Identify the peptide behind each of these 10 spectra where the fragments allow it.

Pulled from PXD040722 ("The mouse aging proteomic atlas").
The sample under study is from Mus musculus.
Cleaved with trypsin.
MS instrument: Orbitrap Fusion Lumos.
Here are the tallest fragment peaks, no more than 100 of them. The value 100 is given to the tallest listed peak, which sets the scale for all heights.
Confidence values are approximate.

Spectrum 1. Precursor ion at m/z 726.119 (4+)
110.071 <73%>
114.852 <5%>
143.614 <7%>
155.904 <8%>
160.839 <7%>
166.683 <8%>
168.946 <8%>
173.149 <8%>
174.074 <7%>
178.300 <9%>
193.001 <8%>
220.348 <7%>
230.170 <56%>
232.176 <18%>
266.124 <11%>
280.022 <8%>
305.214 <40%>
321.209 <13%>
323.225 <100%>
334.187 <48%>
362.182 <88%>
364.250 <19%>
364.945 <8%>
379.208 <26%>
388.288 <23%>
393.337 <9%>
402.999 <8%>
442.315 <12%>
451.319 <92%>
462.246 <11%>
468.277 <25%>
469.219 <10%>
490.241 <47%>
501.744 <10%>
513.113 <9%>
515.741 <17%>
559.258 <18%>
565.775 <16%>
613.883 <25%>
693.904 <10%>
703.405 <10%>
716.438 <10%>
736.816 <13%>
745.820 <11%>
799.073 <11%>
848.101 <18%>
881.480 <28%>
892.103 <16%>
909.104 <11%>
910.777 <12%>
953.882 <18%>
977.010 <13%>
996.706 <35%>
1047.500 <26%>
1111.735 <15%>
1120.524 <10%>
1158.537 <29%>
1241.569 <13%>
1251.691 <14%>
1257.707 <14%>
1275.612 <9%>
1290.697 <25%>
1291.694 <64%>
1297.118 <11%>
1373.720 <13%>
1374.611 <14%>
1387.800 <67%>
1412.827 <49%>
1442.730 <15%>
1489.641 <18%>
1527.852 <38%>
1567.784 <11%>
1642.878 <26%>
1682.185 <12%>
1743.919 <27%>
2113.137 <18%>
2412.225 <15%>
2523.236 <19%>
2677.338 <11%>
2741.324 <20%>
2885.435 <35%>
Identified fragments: 451.32 (y1 +K[+304.2071]); 442.32 (y2++ +K[+304.2071]); 996.71 (y3 +L); 1111.74 (y4 +D); 613.88 (y5++ +D); 1412.83 (y7 +GE); 1527.85 (y8 +D); 1642.88 (y9 +D); 1743.92 (y10 +T); 881.48 (b5); 515.74 (b6++ +C[+45.9877]); 1158.54 (b7 +Q); 1374.61 (b9 +TD); 1489.64 (b10 +D); 1241.57 (b8-H2O); 736.82 (b10-NH3++); 379.21 (LHQ internal); 110.07 (immonium H); 305.21 (tag ion)
Interpretation: [+304.2071]-Q[-17.0265]LHQSC[+45.9877]QTDDGEDDLK[+304.2071]K[+304.2071]
Probability: 0.15
Could also be: [+304.2071]-QLHQ[-17.0265]SC[+45.9877]QTDDGEDDLK[+304.2071]K[+304.2071] (0.15); [+304.2071]-QLHQSC[+45.9877]Q[-17.0265]TDDGEDDLK[+304.2071]K[+304.2071] (0.05)
Neutral mass: 2900.447 Da

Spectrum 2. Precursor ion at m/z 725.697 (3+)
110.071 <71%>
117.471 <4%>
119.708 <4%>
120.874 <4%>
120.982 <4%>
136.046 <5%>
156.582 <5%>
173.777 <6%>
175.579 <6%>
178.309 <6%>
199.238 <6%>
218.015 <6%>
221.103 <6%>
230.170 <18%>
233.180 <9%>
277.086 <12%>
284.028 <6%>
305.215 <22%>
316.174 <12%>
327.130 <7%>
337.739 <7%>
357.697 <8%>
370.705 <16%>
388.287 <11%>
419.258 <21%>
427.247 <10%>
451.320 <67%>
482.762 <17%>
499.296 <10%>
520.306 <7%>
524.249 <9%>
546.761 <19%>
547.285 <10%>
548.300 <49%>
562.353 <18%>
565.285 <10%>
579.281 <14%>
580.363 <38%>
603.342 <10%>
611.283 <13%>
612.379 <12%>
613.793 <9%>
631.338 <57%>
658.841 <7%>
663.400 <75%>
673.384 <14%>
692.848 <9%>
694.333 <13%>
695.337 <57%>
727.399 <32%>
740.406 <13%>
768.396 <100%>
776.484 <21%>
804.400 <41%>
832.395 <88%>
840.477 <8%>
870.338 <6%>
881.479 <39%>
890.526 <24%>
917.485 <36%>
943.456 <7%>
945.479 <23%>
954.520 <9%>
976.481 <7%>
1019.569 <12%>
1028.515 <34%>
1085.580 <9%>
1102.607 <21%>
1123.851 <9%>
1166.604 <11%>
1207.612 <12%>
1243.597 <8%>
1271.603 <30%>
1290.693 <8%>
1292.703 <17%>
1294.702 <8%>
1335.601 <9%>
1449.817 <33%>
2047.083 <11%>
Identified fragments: 451.32 (y1 +K(tmtpro)); 580.36 (y2 +E); 727.40 (y3 +M(ox)); 840.48 (y4 +I); 954.52 (y5 +N); 419.26 (b1 +(tmtpro)-N); 548.30 (b2 +E); 546.76 (b6++); 611.28 (b7++ +E); 1335.60 (b8 +N); 562.35 (y2-H2O); 663.40 (y3-CH4SO); 776.48 (y4-CH4SO); 890.53 (y5-CH4SO); 1019.57 (y6-CH4SO); 520.31 (a2); 110.07 (immonium H); 305.22 (tag ion)
Interpretation: (tmtpro)-NEMHIM(diox)ENIM(ox)EK(tmtpro)
Probability: 0.45
Could also be: (tmtpro)-NEM(diox)HIMENIM(ox)EK(tmtpro) (0.40)
Neutral mass: 2174.069 Da

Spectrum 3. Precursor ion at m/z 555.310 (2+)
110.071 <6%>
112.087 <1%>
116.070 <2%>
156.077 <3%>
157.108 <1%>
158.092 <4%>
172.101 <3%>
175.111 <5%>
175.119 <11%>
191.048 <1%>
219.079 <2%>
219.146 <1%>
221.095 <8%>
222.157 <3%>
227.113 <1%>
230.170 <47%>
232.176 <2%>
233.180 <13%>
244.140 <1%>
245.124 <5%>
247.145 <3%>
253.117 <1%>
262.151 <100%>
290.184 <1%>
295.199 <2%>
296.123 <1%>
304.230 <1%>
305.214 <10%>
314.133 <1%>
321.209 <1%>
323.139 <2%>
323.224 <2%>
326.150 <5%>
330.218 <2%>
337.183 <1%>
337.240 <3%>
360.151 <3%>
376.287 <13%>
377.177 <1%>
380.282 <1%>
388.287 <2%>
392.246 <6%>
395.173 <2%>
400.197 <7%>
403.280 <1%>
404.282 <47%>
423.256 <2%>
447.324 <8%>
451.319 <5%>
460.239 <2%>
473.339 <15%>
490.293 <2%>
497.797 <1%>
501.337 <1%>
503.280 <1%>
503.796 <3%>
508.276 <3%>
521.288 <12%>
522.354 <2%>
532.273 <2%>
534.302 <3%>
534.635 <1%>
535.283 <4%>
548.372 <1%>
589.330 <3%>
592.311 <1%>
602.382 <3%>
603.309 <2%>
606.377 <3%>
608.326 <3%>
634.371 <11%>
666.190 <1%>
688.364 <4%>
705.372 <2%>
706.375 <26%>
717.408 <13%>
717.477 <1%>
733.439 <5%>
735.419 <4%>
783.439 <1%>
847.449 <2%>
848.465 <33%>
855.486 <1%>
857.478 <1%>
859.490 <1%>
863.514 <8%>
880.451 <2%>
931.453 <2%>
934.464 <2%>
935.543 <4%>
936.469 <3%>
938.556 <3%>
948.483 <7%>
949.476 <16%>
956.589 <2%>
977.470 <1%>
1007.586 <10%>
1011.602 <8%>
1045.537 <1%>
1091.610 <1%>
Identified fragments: 175.12 (y1 +R); 262.15 (y2 +S); 377.18 (y3 +N(deam)); 589.33 (y5 +IV); 392.25 (b1 +(tmtpro)-S); 521.29 (b2 +E); 634.37 (b3 +I); 733.44 (b4 +V); 848.47 (b5 +N(deam)); 157.11 (y1-H2O); 158.09 (y1-NH3); 244.14 (y2-H2O); 245.12 (y2-NH3); 360.15 (y3-NH3); 503.28 (b2-H2O); 606.38 (a3); 112.09 (immonium R-NH3); 305.21 (tag ion)
Interpretation: (tmtpro)-SEIVN(deam)SR
Probability: 0.99
Could also be: none
Neutral mass: 1108.605 Da

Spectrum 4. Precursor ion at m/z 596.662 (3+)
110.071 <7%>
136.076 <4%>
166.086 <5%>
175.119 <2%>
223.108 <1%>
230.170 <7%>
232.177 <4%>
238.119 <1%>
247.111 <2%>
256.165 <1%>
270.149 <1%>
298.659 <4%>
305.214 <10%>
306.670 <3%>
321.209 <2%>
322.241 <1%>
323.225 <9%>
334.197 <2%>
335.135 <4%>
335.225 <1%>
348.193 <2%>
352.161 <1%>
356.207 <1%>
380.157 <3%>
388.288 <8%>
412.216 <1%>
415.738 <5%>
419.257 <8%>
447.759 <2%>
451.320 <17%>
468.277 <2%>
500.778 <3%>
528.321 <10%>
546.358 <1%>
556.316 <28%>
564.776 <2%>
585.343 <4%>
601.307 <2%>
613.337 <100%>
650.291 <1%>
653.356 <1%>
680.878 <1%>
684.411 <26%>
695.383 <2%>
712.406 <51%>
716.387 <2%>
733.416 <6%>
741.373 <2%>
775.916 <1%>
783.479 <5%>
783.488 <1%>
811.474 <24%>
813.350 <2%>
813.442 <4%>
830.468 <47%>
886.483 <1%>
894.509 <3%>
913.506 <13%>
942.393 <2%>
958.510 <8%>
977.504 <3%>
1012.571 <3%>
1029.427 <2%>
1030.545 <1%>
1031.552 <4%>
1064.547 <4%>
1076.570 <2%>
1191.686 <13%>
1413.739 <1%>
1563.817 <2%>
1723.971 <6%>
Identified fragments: 451.32 (y1 +K(tmtpro)); 733.42 (y4 +D(-h2o)AN); 830.47 (y5 +P); 415.74 (y5++); 977.50 (y6 +M(ox)); 1076.57 (y7 +V); 419.26 (b1 +(tmtpro)-N); 556.32 (b2 +H); 613.34 (b3 +G); 712.41 (b4 +V); 811.47 (b5 +V); 958.51 (b6 +M(ox)); 716.39 (y4-NH3); 813.44 (y5-NH3); 913.51 (y6-CH4SO); 1012.57 (y7-CH4SO); 270.15 (b2-NH3++); 298.66 (b3-NH3++); 695.38 (b4-NH3); 348.19 (b4-NH3++); 894.51 (b6-CH4SO); 528.32 (a2); 585.34 (a3); 684.41 (a4); 783.48 (a5); 247.11 (VM(ox) internal); 256.17 (GVV internal); 380.16 (PD(-h2o)AN internal); 110.07 (immonium H); 305.21 (tag ion)
Interpretation: (tmtpro)-NHGVVM(ox)PD(-h2o)ANK(tmtpro)
Probability: 0.85
Could also be: none
Neutral mass: 1786.964 Da

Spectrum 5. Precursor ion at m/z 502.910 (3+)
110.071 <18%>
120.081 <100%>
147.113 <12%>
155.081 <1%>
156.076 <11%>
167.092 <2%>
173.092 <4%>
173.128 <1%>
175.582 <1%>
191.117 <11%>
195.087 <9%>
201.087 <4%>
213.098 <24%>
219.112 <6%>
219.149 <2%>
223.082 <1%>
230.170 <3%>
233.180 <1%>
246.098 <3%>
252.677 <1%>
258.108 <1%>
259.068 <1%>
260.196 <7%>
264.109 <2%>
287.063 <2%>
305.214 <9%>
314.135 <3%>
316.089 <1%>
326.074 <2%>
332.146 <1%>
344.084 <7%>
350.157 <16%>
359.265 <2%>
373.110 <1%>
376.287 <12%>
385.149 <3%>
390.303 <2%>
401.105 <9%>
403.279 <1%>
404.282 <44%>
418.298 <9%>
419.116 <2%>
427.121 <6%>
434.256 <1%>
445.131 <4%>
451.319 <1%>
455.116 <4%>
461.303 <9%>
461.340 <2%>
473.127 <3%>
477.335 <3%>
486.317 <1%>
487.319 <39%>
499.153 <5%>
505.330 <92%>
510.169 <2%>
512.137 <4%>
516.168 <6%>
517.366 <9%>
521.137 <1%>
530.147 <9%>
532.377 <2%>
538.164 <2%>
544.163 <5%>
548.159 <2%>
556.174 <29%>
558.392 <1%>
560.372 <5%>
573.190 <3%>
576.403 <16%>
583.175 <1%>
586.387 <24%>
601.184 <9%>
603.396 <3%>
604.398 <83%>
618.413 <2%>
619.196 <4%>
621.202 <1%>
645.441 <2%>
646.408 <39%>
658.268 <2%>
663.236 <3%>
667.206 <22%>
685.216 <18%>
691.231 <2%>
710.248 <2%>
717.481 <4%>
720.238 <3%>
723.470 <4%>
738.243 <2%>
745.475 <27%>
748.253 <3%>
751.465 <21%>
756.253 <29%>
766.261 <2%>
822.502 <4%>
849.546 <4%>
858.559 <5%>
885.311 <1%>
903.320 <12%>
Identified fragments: 156.08 (y1 +H); 213.10 (y2 +G); 350.16 (y3 +H); 175.58 (y3++); 499.15 (y4 +C[+45.9877]); 556.17 (y5 +G); 685.22 (y6 +E); 756.25 (y7 +A); 903.32 (y8 +F); 404.28 (b1 +[+304.2071]-V); 505.33 (b2 +T); 604.40 (b3 +V); 751.47 (b4 +F); 822.50 (b5 +A); 195.09 (y2-H2O); 332.15 (y3-H2O); 667.21 (y6-H2O); 738.24 (y7-H2O); 885.31 (y8-H2O); 487.32 (b2-H2O); 586.39 (b3-H2O); 376.29 (a1); 477.34 (a2); 576.40 (a3); 723.47 (a4); 173.09 (AE-CO internal); 191.12 (FA-CO internal); 201.09 (AE internal); 219.11 (FA internal); 258.11 (AEG internal); 259.07 (C[+45.9877]H-CO internal); 287.06 (C[+45.9877]H internal); 344.08 (GC[+45.9877]H internal); 401.11 (GC[+45.9877]HG internal); 473.13 (EGC[+45.9877]H internal); 110.07 (immonium H); 120.08 (immonium F); 305.21 (tag ion)
Interpretation: [+304.2071]-VTVFAEGC[+45.9877]HGH
Probability: 0.90
Could also be: none
Neutral mass: 1505.708 Da

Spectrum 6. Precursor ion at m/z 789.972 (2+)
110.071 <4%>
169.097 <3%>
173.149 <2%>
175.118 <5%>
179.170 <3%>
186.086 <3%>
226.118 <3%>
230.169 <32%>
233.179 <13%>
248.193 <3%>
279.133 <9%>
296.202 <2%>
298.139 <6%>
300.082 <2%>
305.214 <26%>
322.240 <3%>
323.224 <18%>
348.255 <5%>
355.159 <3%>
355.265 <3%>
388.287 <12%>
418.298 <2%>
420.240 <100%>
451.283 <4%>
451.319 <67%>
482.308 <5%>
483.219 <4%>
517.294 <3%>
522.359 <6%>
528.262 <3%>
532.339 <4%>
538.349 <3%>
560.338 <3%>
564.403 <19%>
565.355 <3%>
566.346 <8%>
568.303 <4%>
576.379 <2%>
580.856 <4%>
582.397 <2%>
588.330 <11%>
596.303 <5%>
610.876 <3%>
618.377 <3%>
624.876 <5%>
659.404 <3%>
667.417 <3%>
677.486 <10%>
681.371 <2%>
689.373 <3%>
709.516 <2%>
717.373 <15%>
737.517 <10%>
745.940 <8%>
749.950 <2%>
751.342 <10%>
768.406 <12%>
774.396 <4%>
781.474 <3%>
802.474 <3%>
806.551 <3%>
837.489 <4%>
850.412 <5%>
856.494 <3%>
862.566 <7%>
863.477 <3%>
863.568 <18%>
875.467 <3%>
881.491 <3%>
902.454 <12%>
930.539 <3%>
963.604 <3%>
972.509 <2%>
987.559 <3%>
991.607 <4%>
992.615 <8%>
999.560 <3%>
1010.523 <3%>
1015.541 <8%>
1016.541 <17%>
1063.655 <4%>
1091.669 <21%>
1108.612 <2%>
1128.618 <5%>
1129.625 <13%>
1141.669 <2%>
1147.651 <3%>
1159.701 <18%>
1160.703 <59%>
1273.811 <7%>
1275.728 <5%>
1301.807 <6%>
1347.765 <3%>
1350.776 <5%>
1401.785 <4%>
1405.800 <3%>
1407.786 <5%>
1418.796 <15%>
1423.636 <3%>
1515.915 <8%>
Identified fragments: 451.32 (y1 +K(tmtpro)); 564.40 (y2 +L); 677.49 (y3 +L); 862.57 (y5 +GQ); 991.61 (y6 +Q(deam)); 1159.70 (y8 +PA); 420.24 (b1 +(tmtpro)-D); 517.29 (b2 +P); 588.33 (b3 +A); 717.37 (b4 +Q(deam)); 774.40 (b5 +G); 902.45 (b6 +Q); 1015.54 (b7 +L); 1128.62 (b8 +L); 560.34 (a3); 689.37 (a4); 298.14 (PAQ(deam) internal); 355.16 (PAQ(deam)G internal); 483.22 (PAQ(deam)GQ internal); 596.30 (PAQ(deam)GQL internal); 305.21 (tag ion)
Interpretation: (tmtpro)-DPAQ(deam)GQLLK(tmtpro)
Probability: 0.99
Could also be: none
Neutral mass: 1577.929 Da

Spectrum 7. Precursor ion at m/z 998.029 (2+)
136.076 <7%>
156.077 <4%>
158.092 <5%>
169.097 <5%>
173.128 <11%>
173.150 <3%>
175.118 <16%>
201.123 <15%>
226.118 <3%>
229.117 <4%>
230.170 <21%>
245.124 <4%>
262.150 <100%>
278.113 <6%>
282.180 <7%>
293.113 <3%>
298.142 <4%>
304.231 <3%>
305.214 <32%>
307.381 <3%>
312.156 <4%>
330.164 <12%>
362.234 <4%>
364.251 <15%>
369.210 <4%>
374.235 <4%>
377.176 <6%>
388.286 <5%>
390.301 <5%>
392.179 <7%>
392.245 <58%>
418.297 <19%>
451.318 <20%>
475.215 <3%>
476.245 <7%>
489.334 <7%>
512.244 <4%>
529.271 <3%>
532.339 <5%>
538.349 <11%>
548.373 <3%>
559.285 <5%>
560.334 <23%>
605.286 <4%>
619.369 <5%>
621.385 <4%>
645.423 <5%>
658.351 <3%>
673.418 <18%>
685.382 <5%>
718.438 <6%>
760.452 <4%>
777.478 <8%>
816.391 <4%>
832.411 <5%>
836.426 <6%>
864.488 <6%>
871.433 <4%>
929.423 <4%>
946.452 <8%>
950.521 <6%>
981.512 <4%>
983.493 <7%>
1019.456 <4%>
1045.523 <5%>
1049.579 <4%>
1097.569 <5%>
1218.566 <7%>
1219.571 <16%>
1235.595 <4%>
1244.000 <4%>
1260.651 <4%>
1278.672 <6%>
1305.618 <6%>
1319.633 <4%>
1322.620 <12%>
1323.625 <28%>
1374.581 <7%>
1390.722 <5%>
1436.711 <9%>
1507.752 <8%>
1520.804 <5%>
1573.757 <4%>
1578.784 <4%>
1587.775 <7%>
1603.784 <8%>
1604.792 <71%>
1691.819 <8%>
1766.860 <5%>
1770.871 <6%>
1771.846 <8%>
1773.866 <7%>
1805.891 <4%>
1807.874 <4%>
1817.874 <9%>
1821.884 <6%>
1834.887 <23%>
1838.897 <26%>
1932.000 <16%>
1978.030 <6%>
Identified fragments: 175.12 (y1 +R); 262.15 (y2 +S); 377.18 (y3 +D); 476.25 (y4 +V); 605.29 (y5 +E); 832.41 (y7 +NL); 946.45 (y8 +N); 1045.52 (y9 +V); 1235.60 (y10 +W(kyn)); 1322.62 (y11 +S); 392.25 (b1 +(tmtpro)-S); 560.33 (b3 +PA); 673.42 (b4 +I); 760.45 (b5 +S); 950.52 (b6 +W(kyn)); 158.09 (y1-NH3); 245.12 (y2-NH3); 929.42 (y8-NH3); 1218.57 (y10-NH3); 1260.65 (b9-NH3); 364.25 (a1); 532.34 (a3); 645.42 (a4); 282.18 (PAI internal); 369.21 (PAIS internal); 559.29 (PAISW(kyn) internal); 658.35 (PAISW(kyn)V internal); 305.21 (tag ion)
Interpretation: (tmtpro)-SPAISW(kyn)VNNLEVDSR
Probability: 0.90
Could also be: none
Neutral mass: 1994.043 Da

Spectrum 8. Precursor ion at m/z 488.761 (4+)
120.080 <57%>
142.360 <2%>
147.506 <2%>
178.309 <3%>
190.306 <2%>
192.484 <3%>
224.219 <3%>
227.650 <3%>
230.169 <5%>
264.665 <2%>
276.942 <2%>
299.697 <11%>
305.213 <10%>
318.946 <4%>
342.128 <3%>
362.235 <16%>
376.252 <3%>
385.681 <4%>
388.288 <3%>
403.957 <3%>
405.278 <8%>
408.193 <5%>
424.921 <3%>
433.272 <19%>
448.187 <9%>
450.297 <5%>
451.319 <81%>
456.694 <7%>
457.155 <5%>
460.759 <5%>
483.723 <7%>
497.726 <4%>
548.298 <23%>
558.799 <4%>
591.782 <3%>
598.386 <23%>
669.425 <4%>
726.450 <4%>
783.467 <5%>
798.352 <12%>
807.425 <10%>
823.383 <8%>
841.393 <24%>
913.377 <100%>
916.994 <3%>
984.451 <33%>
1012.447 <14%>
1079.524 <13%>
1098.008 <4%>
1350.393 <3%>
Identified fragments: 451.32 (y1 +K(tmtpro)); 598.39 (y2 +F); 299.70 (y2++); 669.43 (y3 +A); 726.45 (y4 +G); 362.24 (b1 +(tmtpro)-G); 433.27 (b2 +A); 548.30 (b3 +D); 798.35 (b5 +PE(al)); 913.38 (b6 +D); 1012.45 (b7 +V); 405.28 (a2); 984.45 (a7); 120.08 (immonium F); 305.21 (tag ion)
Interpretation: (tmtpro)-GADPEDVITGAFK(tmtpro) plus an aluminium ion in place of three protons (+23.958 Da), site not determined
Probability: 0.90
Could also be: none
Neutral mass: 1951.015 Da

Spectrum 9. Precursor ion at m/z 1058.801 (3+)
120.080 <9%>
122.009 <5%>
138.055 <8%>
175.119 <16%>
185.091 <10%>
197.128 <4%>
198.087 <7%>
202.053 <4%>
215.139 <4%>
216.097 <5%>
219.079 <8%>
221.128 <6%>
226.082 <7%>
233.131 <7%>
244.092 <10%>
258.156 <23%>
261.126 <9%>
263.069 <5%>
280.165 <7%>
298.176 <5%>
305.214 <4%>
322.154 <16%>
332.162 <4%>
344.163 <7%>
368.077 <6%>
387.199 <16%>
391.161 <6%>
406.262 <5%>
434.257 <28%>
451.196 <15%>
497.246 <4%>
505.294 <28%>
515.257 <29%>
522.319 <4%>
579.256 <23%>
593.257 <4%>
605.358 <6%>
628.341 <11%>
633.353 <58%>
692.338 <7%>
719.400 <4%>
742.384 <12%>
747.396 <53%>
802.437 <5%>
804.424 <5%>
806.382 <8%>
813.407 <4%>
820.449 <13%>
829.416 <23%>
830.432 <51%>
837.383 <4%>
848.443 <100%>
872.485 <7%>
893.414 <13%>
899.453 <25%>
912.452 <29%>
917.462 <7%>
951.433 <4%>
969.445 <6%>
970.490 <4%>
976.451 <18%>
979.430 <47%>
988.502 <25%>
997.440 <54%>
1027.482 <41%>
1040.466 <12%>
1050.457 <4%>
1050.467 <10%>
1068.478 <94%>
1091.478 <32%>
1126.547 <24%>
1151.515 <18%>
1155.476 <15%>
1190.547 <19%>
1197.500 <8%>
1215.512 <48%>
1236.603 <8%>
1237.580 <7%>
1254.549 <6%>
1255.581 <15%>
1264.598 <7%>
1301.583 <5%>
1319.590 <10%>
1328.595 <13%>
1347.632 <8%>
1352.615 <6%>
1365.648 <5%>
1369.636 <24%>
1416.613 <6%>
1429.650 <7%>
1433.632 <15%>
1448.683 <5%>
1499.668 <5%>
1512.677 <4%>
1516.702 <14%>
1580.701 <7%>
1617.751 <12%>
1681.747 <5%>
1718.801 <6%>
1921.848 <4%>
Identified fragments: 175.12 (y1 +R); 322.15 (y2 +M[+15.9949]); 451.20 (y3 +E); 579.26 (y4 +Q); 692.34 (y5 +I); 806.38 (y6 +N); 893.41 (y7 +S); 434.26 (b1 +[+304.2071]-E); 505.29 (b2 +A); 633.35 (b3 +Q); 747.40 (b4 +N); 848.44 (b5 +T); 997.44 (b6 +C[+45.9877]); 1068.48 (b7 +A); 258.16 (y2-CH4SO); 387.20 (y3-CH4SO); 515.26 (y4-CH4SO); 628.34 (y5-CH4SO); 742.38 (y6-CH4SO); 829.42 (y7-CH4SO); 830.43 (b5-H2O); 979.43 (b6-H2O); 1050.47 (b7-H2O); 406.26 (a1); 605.36 (a3); 719.40 (a4); 820.45 (a5); 969.45 (a6); 197.13 (LT-H2O internal); 198.09 (NT-H2O internal); 215.14 (LT internal); 216.10 (NT internal); 226.08 (NE-H2O internal); 244.09 (NE internal); 391.16 (FNE internal); 120.08 (immonium F); 305.21 (tag ion)
Interpretation: [+304.2071]-EAQNTC[+45.9877]AMLTTFNEVDM[+31.9898]SNIQEM[+15.9949]R
Probability: 0.15
Could also be: [+304.2071]-EAQNTC[+45.9877]AM[+15.9949]LTTFNEVDM[+31.9898]SNIQEMR (0.15); [+304.2071]-EAQNTC[+45.9877]AM[+15.9949]LTTFNEVDMSNIQEM[+31.9898]R (0.10)
Neutral mass: 3173.381 Da

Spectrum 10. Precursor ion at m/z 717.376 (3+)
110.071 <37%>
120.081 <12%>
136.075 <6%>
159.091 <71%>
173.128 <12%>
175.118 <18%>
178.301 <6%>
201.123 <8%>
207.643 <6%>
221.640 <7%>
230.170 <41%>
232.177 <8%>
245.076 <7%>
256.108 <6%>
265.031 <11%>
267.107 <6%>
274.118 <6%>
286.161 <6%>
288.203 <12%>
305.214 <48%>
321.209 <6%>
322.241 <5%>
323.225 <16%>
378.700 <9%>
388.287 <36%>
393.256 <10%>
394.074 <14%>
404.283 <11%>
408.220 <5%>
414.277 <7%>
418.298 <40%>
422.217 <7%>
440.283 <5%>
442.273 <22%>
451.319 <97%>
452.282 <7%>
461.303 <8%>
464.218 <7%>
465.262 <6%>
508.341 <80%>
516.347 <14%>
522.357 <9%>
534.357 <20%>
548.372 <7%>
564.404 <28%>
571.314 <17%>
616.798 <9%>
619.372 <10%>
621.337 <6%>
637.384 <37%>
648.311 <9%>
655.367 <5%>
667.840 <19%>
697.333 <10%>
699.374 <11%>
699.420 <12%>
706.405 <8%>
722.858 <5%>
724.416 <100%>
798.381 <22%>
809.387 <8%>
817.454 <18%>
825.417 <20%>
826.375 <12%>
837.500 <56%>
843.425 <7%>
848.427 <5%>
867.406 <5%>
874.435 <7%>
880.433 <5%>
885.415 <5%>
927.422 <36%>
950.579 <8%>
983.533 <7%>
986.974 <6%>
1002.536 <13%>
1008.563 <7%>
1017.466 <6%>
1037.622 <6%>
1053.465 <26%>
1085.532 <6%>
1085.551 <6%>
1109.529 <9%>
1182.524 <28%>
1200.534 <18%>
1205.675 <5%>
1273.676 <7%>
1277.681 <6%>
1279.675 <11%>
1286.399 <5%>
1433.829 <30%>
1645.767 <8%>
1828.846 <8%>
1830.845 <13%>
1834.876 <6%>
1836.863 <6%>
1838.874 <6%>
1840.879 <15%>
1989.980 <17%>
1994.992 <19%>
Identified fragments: 451.32 (y1 +K[+304.2071]); 508.34 (y2 +G); 637.38 (y3 +E); 724.42 (y4 +S); 837.50 (y5 +I); 950.58 (y6 +I); 1037.62 (y7 +S); 534.36 (b2 +TK[+304.2071]); 798.38 (b4 +C[+45.9877]D); 927.42 (b5 +E); 464.22 (b5++); 1200.53 (b7 +WS); 619.37 (y3-H2O); 706.41 (y4-H2O); 1205.68 (y8-H2O); 516.35 (b2-H2O); 1182.52 (b7-H2O); 648.31 (b8-H2O++); 173.13 (SI-CO internal); 201.12 (SI internal); 245.08 (DE internal); 256.11 (WS-H2O internal); 265.03 (C[+45.9877]D internal); 274.12 (WS internal); 394.07 (C[+45.9877]DE internal); 697.33 (K[+304.2071]C[+45.9877]D internal); 826.38 (K[+304.2071]C[+45.9877]DE internal); 159.09 (immonium W); 305.21 (tag ion)
Interpretation: TK[+304.2071]C[+45.9877]DEWSIISEGK[+304.2071]
Probability: 0.90
Could also be: none
Neutral mass: 2149.106 Da